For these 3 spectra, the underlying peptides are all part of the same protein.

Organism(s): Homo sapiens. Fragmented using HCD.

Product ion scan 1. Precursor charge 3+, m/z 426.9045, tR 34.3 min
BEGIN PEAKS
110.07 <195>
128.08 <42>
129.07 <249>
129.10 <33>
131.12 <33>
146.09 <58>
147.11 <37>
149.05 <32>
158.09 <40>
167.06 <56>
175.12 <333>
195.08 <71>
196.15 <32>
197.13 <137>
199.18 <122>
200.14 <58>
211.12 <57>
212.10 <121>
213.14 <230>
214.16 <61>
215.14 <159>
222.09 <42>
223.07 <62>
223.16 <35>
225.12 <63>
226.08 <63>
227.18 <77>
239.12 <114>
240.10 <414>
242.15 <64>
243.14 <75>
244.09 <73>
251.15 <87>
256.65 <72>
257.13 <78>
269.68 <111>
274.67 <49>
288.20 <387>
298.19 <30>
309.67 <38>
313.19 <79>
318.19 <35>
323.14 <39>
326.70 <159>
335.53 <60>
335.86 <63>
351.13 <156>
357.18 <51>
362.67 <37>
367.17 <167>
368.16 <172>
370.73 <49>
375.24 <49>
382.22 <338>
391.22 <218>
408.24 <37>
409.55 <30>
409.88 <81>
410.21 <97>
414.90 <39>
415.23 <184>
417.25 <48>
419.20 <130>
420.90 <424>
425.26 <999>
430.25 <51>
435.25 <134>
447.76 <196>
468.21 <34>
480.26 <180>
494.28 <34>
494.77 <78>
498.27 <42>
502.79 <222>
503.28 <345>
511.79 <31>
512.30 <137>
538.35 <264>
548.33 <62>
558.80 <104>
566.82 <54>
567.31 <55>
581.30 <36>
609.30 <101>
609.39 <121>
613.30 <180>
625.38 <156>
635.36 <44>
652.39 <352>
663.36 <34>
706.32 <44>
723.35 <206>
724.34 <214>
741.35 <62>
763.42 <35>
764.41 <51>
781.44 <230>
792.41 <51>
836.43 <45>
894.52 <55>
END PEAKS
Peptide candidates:
* QQQLENIHLR: 0.99
Matched peaks:
mz,ion
175.12,y1
288.20,y2
425.26,y3
213.14,y3^2
538.35,y4
269.68,y4^2
652.39,y5
326.70,y5^2
781.44,y6
391.22,y6^2
894.52,y7
447.76,y7^2
511.79,y8^2
257.13,b2
498.27,b4
741.35,b6
158.09,y1-NH3
408.24,y3-NH3
635.36,y5-NH3
318.19,y5-NH3^2
763.42,y6-H2O
764.41,y6-NH3
382.22,y6-H2O^2
502.79,y8-H2O^2
503.28,y8-NH3^2
566.82,y9-H2O^2
567.31,y9-NH3^2
239.12,b2-H2O
240.10,b2-NH3
367.17,b3-H2O
368.16,b3-NH3
480.26,b4-H2O
609.30,b5-H2O
723.35,b6-H2O
724.34,b6-NH3
836.43,b7-H2O
420.90,precursor-H2O^3
214.16,internal-QL-CO
215.14,internal-LE-CO
223.16,internal-IH-CO
225.12,internal-LE-H2O
226.08,internal-EN-H2O
242.15,internal-QL
243.14,internal-LE
244.09,internal-EN
251.15,internal-IH
357.18,internal-LEN
110.07,Imm-H

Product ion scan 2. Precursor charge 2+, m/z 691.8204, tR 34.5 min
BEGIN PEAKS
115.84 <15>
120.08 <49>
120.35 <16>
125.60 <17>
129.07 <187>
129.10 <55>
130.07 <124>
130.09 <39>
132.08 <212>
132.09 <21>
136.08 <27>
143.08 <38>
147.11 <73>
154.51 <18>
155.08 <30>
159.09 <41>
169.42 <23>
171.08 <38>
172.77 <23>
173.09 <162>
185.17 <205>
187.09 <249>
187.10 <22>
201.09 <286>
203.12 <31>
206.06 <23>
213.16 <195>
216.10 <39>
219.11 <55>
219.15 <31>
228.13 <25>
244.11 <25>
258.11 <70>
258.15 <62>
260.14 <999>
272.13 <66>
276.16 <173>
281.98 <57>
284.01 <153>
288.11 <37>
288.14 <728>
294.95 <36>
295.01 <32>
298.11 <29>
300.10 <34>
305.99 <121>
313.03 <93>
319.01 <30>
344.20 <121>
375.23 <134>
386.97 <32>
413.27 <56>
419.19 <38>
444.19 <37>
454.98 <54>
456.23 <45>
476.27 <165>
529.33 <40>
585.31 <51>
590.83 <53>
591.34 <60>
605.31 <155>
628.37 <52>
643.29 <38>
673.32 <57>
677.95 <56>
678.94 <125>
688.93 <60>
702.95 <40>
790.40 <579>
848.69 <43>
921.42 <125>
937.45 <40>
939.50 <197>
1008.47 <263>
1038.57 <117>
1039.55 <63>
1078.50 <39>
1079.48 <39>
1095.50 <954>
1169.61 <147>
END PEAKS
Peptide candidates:
* TWSSMGQETVEK: 0.99
Matched peaks:
mz,ion
147.11,y1
276.16,y2
375.23,y3
476.27,y4
605.31,y5
790.40,y7
1008.47,y9
1095.50,y10
288.14,b2
129.10,y1-H2O
130.09,y1-NH3
258.15,y2-H2O
444.19,b4-H2O
260.14,a2
258.11,internal-QE
159.09,Imm-W

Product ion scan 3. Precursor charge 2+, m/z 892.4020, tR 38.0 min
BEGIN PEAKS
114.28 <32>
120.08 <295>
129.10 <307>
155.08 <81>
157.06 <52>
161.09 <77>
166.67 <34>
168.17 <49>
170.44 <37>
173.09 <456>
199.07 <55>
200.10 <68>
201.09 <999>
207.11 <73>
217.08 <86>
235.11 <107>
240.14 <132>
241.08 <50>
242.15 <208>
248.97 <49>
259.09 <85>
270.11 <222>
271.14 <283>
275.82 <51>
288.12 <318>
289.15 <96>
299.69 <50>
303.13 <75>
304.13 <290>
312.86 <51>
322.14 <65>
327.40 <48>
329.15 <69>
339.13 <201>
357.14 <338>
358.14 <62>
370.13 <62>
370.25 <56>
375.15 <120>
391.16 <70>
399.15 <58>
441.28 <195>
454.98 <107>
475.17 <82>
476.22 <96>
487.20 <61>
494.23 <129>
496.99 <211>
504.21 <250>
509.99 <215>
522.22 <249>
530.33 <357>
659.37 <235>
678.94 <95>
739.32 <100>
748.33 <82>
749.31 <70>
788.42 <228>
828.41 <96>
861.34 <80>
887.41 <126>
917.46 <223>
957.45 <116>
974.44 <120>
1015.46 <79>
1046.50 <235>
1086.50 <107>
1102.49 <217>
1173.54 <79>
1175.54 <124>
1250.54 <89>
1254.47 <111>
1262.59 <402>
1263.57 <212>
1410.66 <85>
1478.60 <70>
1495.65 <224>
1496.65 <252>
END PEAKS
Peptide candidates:
* AESSFSEEEEEKLQAA: 0.99
Matched peaks:
mz,ion
161.09,y2
289.15,y3
530.33,y5
659.37,y6
788.42,y7
917.46,y8
1046.50,y9
1175.54,y10
1262.59,y11
201.09,b2
288.12,b3
375.15,b4
522.22,b5
1254.47,b11
1495.65,b13
748.33,b13^2
271.14,y3-H2O
270.11,b3-H2O
357.14,b4-H2O
504.21,b5-H2O
739.32,b13-H2O^2
173.09,a2
494.23,a5
199.07,internal-ES-H2O
200.10,internal-QA
207.11,internal-SF-CO
217.08,internal-ES
235.11,internal-SF
241.08,internal-EE-H2O
242.15,internal-LQ
259.09,internal-EE
304.13,internal-SSF-H2O
322.14,internal-SSF
441.28,internal-KLQA
475.17,internal-SEEE
120.08,Imm-F
1496.65,b13 isotope

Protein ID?
COMM domain-containing protein 10 (COMMD10, Q9Y6G5).

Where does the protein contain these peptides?
AESSFSEEEEEKLQAA (45-60), QQQLENIHLR (93-102), TWSSMGQETVEK (112-123).

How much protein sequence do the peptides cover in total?
The coverage comes to 38 of 202 residues, or 19%.